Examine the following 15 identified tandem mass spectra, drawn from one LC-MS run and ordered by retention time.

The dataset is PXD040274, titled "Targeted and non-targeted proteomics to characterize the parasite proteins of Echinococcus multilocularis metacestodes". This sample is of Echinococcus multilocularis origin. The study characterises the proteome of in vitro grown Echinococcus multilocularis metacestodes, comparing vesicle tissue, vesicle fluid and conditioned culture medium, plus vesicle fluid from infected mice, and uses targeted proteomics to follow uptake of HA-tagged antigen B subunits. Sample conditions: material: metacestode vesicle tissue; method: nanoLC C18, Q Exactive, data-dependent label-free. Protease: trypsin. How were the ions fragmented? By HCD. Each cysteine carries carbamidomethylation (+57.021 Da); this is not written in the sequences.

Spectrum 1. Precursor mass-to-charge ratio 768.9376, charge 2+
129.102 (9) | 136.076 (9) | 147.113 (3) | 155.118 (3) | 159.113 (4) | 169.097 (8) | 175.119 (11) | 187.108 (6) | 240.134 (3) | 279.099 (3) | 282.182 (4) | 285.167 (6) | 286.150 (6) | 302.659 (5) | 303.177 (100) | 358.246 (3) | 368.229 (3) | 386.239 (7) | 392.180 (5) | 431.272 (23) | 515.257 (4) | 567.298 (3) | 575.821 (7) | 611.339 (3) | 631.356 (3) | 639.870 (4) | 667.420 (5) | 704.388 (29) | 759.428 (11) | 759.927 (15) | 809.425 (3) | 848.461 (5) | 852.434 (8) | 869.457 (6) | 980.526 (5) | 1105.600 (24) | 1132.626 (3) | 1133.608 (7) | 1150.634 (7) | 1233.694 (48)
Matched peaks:
- SV-CO internal, 159.113
- AP internal, 169.097
- y(1), 175.119
- SV internal, 187.108
- APA internal, 240.134
- PAI internal, 282.182
- y(2)-H2O, 285.167
- y(2)-NH3, 286.150
- y(2), 303.177
- a(4), 358.246
- b(4)-H2O, 368.229
- b(4), 386.239
- y(4), 515.257
- y(10)^2, 575.821
- y(11)^2, 611.339
- y(13)^2, 704.388
- prec-H2O^2, 759.428
- prec-NH3^2, 759.927
- y(7)-NH3, 852.434
- y(7), 869.457
- y(10)-H2O, 1132.626
- y(10)-NH3, 1133.608
- y(10), 1150.634
- b(12), 1233.694
Candidate: KSVAPAIPTRPDQR at M+1
Estimated confidence: 0.99
Explained intensity: 73%

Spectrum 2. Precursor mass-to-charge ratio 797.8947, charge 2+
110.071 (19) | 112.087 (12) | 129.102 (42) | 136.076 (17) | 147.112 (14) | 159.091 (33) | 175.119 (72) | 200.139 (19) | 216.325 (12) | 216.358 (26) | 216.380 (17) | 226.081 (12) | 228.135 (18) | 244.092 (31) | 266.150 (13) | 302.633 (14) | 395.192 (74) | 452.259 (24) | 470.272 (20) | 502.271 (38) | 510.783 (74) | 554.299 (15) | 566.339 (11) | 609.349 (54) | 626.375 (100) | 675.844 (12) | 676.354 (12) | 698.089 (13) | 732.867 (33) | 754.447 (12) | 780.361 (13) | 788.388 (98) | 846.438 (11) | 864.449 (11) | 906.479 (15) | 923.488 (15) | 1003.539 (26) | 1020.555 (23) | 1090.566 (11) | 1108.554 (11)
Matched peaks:
- immonium R-NH3, 112.087
- immonium W, 159.091
- y(1), 175.119
- b(2)-H2O, 226.081
- b(2), 244.092
- PPA internal, 266.150
- PPAE internal, 395.192
- PPTR internal, 452.259
- y(9)-NH3^2, 502.271
- y(9)^2, 510.783
- y(10)^2, 554.299
- y(5)-NH3, 609.349
- y(5), 626.375
- y(12)^2, 675.844
- y(13)^2, 732.867
- prec-H2O^2, 788.388
- y(8)-NH3, 906.479
- y(8), 923.488
- y(9)-NH3, 1003.539
- y(9), 1020.555
- y(10)-NH3, 1090.566
Candidate: ENWGSPPAEPPTRR at M+1
Estimated confidence: 0.99
Explained intensity: 72%

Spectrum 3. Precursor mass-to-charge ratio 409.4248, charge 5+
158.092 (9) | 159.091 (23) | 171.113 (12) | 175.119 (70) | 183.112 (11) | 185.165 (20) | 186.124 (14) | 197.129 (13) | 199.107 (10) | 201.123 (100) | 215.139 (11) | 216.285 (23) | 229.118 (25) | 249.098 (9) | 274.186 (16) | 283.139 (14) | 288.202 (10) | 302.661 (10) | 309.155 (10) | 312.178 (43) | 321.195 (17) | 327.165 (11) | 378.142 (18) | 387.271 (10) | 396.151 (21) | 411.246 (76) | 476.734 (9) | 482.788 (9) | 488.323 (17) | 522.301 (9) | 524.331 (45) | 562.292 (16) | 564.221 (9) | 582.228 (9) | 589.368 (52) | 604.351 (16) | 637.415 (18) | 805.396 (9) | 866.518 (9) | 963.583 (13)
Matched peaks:
- y(1)-NH3, 158.092
- immonium W, 159.091
- PT-CO internal, 171.113
- y(1), 175.119
- GK internal, 186.124
- PT internal, 199.107
- a(2), 201.123
- b(2), 229.118
- PTQ-H2O internal, 309.155
- y(2), 312.178
- PTQ internal, 327.165
- EEH-H2O internal, 378.142
- EEH internal, 396.151
- y(3), 411.246
- y(4), 524.331
- EEHW internal, 582.228
- y(5), 637.415
- y(7), 866.518
- y(8), 963.583
Candidate: VEEHWVNGKPTQLLVHR at M+1
Estimated confidence: 0.95
Explained intensity: 63%

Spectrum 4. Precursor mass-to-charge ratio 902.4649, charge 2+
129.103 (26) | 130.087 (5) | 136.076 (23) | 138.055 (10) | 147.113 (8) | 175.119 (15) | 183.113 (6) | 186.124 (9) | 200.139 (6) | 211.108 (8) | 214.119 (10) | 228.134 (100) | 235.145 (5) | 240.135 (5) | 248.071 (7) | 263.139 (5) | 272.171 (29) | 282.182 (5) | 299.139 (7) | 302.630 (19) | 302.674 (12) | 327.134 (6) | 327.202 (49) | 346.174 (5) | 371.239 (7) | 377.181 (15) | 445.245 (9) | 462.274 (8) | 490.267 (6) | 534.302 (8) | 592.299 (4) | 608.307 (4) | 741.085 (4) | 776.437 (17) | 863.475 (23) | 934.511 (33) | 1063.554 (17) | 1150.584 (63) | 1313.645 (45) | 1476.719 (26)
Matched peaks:
- immonium Y, 136.076
- y(1), 175.119
- GK internal, 186.124
- a(2), 200.139
- b(2)-NH3, 211.108
- NV internal, 214.119
- b(2), 228.134
- VY-CO internal, 235.145
- VY internal, 263.139
- y(2), 272.171
- YY-CO internal, 299.139
- YY internal, 327.134
- b(3), 327.202
- y(3), 371.239
- NVY internal, 377.181
- a(4), 462.274
- b(4), 490.267
- y(4), 534.302
- y(7), 776.437
- y(8), 863.475
- y(9), 934.511
- y(10), 1063.554
- y(11), 1150.584
- y(12), 1313.645
- y(13), 1476.719
Candidate: INVYYSEASGGKYVPR at M+1
Estimated confidence: 0.90
Explained intensity: 81%

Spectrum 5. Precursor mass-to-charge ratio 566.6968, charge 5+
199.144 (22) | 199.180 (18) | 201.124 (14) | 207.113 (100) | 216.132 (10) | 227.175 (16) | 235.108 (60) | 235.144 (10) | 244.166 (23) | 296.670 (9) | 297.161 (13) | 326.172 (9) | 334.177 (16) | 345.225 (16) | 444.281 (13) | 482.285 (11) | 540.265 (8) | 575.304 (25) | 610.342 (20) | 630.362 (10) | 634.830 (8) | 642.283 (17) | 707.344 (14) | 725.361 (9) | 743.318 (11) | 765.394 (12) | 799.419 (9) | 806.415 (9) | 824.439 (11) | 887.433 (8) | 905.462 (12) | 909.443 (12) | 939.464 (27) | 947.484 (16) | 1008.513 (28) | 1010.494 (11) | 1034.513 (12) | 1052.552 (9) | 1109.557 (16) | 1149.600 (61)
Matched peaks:
- VV internal, 199.144
- VT internal, 201.124
- a(2), 207.113
- b(2), 235.108
- y(5)-NH3^2, 297.161
- PID internal, 326.172
- b(3), 334.177
- y(3), 345.225
- y(4), 482.285
- PIDVD internal, 540.265
- y(10)^2, 575.304
- y(5), 610.342
- y(11)-H2O^2, 634.830
- PSGRED internal, 642.283
- y(6), 725.361
- y(21)^3, 765.394
- y(7), 824.439
- y(8), 939.464
- y(9), 1052.552
- b(21)^2, 1109.557
- y(10), 1149.600
Candidate: AYVVTPSGREDPAVVHPIDVDQHAVR at M+2
Estimated confidence: 0.90
Explained intensity: 66%

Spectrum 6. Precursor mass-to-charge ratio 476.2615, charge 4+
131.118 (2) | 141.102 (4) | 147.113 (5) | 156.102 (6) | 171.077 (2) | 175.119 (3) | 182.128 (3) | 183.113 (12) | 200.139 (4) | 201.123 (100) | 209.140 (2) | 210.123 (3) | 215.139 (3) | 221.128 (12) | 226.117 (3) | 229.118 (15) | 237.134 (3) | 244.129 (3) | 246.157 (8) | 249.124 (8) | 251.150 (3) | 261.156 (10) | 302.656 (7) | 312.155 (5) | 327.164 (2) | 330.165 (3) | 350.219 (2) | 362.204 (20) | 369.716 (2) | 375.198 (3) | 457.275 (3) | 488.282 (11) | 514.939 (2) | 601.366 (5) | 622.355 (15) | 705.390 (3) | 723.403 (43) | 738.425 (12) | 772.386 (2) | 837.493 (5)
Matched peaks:
- y(1), 175.119
- a(2), 200.139
- b(2)-H2O, 210.123
- y(2), 246.157
- y(6)^2, 369.716
- y(3), 375.198
- y(4), 488.282
- y(5), 601.366
- y(6), 738.425
- y(7), 837.493
Candidate: QVLQSEELHVHILEAR at M+1
Estimated confidence: 0.90
Explained intensity: 16%

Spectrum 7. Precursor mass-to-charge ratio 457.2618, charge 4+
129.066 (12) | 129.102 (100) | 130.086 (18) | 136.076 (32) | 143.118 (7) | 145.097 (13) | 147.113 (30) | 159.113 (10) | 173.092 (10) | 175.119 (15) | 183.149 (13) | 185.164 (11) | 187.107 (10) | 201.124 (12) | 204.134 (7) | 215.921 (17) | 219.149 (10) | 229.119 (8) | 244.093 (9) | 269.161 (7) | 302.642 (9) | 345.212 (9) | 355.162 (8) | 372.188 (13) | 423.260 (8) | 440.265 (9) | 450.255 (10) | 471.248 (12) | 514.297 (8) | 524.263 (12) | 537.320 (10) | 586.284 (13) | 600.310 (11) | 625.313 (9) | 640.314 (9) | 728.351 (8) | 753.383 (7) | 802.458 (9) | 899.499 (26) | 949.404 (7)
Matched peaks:
- y(1)-H2O, 129.102
- y(1)-NH3, 130.086
- immonium Y, 136.076
- y(1), 147.113
- GAD internal, 244.093
- b(4)-NH3, 355.162
- b(4), 372.188
- y(3), 423.260
- y(7)^2, 450.255
- y(8)^2, 514.297
- b(6), 586.284
- y(7), 899.499
Candidate: KGADVDLVKPIEHYIK at M+1
Estimated confidence: 0.99
Explained intensity: 49%

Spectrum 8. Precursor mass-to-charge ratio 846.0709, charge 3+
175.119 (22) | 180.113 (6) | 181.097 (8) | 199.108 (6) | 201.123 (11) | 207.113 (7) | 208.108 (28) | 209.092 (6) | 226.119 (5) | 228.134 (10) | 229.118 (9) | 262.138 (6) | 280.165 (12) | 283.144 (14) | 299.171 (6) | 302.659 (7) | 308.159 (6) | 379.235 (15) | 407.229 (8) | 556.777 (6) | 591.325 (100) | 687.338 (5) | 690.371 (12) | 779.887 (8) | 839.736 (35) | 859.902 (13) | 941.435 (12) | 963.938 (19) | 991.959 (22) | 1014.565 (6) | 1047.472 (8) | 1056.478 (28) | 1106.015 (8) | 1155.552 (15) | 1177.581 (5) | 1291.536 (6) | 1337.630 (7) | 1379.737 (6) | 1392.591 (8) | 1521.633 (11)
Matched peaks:
- y(1), 175.119
- VE-CO internal, 201.123
- b(2)-H2O, 208.108
- b(2)-NH3, 209.092
- b(2), 226.119
- VE internal, 229.118
- b(3)-NH3, 308.159
- b(4)-NH3, 407.229
- y(9)^2, 556.777
- y(5), 591.325
- y(13)^2, 779.887
- prec-H2O^3, 839.736
- y(14)^2, 859.902
- y(15)^2, 941.435
- b(16)-H2O^2, 963.938
- y(16)^2, 991.959
- y(17)-H2O^2, 1047.472
- y(17)^2, 1056.478
- y(18)^2, 1106.015
- y(19)^2, 1155.552
Candidate: QPVVETYCGFIESYRDPYGVR at M+1
Estimated confidence: 0.99
Explained intensity: 69%

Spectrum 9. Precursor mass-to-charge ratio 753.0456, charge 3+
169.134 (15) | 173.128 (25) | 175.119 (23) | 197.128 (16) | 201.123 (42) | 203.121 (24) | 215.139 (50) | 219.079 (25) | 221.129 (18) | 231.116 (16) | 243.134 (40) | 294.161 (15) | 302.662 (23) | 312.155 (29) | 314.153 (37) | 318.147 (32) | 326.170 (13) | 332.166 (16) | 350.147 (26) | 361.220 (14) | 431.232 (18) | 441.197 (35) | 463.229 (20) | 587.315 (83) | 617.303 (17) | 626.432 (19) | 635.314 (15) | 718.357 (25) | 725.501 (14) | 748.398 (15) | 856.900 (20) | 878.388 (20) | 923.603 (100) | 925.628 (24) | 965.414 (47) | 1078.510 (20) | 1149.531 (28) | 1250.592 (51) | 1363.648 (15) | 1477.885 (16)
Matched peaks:
- a(2), 173.128
- y(1), 175.119
- LT-H2O internal, 197.128
- b(2), 201.123
- MV-CO internal, 203.121
- LT internal, 215.139
- SM internal, 219.079
- MV internal, 231.116
- y(5)^2, 294.161
- b(3)-H2O, 314.153
- SMV internal, 318.147
- IPD internal, 326.170
- b(3), 332.166
- PDH internal, 350.147
- y(3), 361.220
- b(4), 431.232
- IPDH internal, 463.229
- y(5), 587.315
- PDHLTA internal, 635.314
- y(6), 718.357
- y(15)^2, 856.900
- y(7), 878.388
- y(8), 965.414
- y(9), 1078.510
- y(10), 1149.531
- y(11), 1250.592
Candidate: ISMVIPDHLTALSCMPEVSR at M+1
Estimated confidence: 0.99
Explained intensity: 66%

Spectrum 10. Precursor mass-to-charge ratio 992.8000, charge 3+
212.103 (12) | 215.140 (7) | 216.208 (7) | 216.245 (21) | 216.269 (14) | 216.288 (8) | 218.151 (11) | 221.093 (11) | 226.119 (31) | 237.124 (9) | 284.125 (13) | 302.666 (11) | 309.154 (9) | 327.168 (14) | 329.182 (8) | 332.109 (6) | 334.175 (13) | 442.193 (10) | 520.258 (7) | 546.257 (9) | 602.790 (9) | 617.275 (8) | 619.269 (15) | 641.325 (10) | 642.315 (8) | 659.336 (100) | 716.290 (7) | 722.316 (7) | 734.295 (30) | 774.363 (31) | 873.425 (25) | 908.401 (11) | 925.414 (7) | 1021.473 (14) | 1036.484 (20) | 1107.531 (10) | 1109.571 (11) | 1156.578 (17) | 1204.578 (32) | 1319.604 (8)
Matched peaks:
- PN internal, 212.103
- y(2), 218.151
- b(2), 221.093
- PQ internal, 226.119
- DPA internal, 284.125
- PQT-H2O internal, 309.154
- PQT internal, 327.168
- y(3)-H2O, 329.182
- b(3), 334.175
- PNTE internal, 442.193
- b(4), 520.258
- PAYVD internal, 546.257
- y(11)^2, 602.790
- b(5)-NH3, 617.275
- PQTYE internal, 619.269
- y(6)-H2O, 641.325
- y(6)-NH3, 642.315
- y(6), 659.336
- PQTYED internal, 734.295
- y(7), 774.363
- y(8), 873.425
- b(8)-NH3, 908.401
- b(8), 925.414
- b(9)-NH3, 1021.473
- y(9), 1036.484
- y(10), 1107.531
- y(11), 1204.578
- y(12), 1319.604
Candidate: GYIWNYGALPQTYEDPAYVDPNTEAK at M+1
Estimated confidence: 0.90
Explained intensity: 80%

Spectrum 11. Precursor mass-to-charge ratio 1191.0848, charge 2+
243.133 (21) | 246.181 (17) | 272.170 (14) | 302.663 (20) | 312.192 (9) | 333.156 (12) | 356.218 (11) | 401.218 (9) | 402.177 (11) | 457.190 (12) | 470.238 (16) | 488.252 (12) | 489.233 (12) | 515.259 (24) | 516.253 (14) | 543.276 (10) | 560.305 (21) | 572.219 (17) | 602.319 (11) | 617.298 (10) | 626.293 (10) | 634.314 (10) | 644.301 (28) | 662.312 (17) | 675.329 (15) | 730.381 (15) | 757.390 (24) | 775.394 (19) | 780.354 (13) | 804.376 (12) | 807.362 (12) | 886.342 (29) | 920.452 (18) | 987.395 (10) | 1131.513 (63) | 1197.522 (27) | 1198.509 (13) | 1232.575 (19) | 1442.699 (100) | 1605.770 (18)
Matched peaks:
- LE internal, 243.133
- y(2), 246.181
- PLT internal, 312.192
- b(4), 333.156
- LEL internal, 356.218
- b(5)-H2O, 402.177
- PTEE internal, 457.190
- b(6)-H2O, 515.259
- y(5)-NH3, 543.276
- y(5), 560.305
- PTEED internal, 572.219
- b(7)-H2O, 644.301
- b(7), 662.312
- y(6), 675.329
- b(8)-H2O, 757.390
- b(8), 775.394
- y(7), 804.376
- b(9)-H2O, 920.452
- y(10), 1131.513
- y(11), 1232.575
- y(13), 1442.699
- y(14), 1605.770
Candidate: AGFGSLELYPLTPTEEDQADVK at M+1
Estimated confidence: 0.90
Explained intensity: 66%

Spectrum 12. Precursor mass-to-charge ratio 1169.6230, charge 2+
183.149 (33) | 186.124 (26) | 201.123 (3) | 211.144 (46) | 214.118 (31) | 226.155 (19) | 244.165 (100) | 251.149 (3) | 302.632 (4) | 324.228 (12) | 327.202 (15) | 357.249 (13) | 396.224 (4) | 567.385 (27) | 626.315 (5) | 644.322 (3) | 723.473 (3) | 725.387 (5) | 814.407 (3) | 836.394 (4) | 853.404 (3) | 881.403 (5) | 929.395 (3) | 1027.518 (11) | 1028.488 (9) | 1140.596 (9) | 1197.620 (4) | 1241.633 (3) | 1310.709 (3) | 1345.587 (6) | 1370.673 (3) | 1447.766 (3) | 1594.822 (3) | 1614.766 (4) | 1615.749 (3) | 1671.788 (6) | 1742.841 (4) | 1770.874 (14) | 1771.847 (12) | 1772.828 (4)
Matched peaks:
- PI-CO internal, 183.149
- a(2), 186.124
- IS internal, 201.123
- PI internal, 211.144
- b(2), 214.118
- y(2)-H2O, 226.155
- y(2), 244.165
- HI internal, 251.149
- PII internal, 324.228
- b(3), 327.202
- y(3), 357.249
- b(4)-H2O, 396.224
- y(5), 567.385
- b(6)-H2O, 626.315
- b(6), 644.322
- y(7), 723.473
- b(7)-H2O, 725.387
- b(15)^2, 836.394
- b(9), 1027.518
- b(10), 1140.596
- y(11), 1197.620
- b(11), 1241.633
- y(12), 1310.709
- b(12), 1370.673
- y(13), 1447.766
- y(14), 1594.822
- b(14), 1614.766
- b(15), 1671.788
- b(16), 1770.874
Candidate: NVISETVFHITEEDGVPIIPK at M+1
Estimated confidence: 0.99
Explained intensity: 88%

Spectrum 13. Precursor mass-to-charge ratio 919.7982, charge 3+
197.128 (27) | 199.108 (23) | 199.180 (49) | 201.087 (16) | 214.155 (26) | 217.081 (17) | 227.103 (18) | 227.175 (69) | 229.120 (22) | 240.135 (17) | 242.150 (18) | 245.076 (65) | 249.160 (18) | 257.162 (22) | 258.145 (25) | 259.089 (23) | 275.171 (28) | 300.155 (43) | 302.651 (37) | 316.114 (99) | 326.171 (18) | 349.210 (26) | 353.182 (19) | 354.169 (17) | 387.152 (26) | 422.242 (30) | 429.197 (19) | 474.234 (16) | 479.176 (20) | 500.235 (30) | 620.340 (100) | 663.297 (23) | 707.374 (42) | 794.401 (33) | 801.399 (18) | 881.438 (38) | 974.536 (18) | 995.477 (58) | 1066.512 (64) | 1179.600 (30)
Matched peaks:
- PT internal, 199.108
- LL-CO internal, 199.180
- EA internal, 201.087
- ES internal, 217.081
- LL internal, 227.175
- ID internal, 229.120
- DE internal, 245.076
- y(2)-H2O, 257.162
- y(2)-NH3, 258.145
- y(2), 275.171
- b(3), 300.155
- DEA internal, 316.114
- y(3), 422.242
- b(4), 429.197
- PTFQ internal, 474.234
- DEAY internal, 479.176
- b(5), 500.235
- y(5), 620.340
- b(6), 663.297
- y(6), 707.374
- y(7), 794.401
- y(8), 881.438
- y(9), 995.477
- y(10), 1066.512
- y(11), 1179.600
Candidate: AIDEAYLDESVKELLANSSSPTFQK at M+2
Estimated confidence: 0.99
Explained intensity: 75%

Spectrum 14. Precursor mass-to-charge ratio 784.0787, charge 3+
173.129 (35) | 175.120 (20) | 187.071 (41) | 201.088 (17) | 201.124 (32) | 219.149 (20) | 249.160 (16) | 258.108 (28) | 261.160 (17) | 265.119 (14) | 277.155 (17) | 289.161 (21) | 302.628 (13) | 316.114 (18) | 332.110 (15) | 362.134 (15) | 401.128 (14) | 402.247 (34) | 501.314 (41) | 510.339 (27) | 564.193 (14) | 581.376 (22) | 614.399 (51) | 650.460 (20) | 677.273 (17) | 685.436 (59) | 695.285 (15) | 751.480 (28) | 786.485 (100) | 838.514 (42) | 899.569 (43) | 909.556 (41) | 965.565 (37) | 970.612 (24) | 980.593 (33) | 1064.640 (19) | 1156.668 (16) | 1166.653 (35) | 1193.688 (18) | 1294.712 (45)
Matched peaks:
- a(2), 173.129
- b(2), 201.124
- AGE internal, 258.108
- DDT internal, 332.110
- y(4), 510.339
- y(5), 581.376
- b(6)-H2O, 677.273
- b(6), 695.285
- y(7), 751.480
- y(8), 838.514
- y(9), 909.556
- y(10), 980.593
- y(12), 1166.653
- y(14), 1294.712
Candidate: LSDDTYLFVGAGEAASGIAHLLK at M+2
Estimated confidence: 0.90
Explained intensity: 37%

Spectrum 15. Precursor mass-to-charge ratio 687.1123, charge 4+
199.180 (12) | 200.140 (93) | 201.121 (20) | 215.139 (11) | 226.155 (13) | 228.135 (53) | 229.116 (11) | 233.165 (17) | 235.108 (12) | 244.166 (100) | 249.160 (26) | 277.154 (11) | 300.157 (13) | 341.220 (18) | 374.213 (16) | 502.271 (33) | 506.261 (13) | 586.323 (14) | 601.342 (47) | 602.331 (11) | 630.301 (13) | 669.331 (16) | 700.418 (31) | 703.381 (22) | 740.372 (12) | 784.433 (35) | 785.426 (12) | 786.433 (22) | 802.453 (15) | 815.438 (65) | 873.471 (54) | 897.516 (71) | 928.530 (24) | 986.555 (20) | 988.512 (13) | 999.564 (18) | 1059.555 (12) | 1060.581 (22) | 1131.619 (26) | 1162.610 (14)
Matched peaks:
- a(2), 200.140
- y(2)-H2O, 226.155
- b(2), 228.135
- y(2), 244.166
- ELG internal, 300.157
- b(3), 341.220
- y(5), 586.323
- y(7), 786.433
- y(8), 873.471
- y(9), 986.555
Candidate: NILTEVEEKDSELGSLLSSLNLDPK at M+2
Estimated confidence: 0.90
Explained intensity: 38%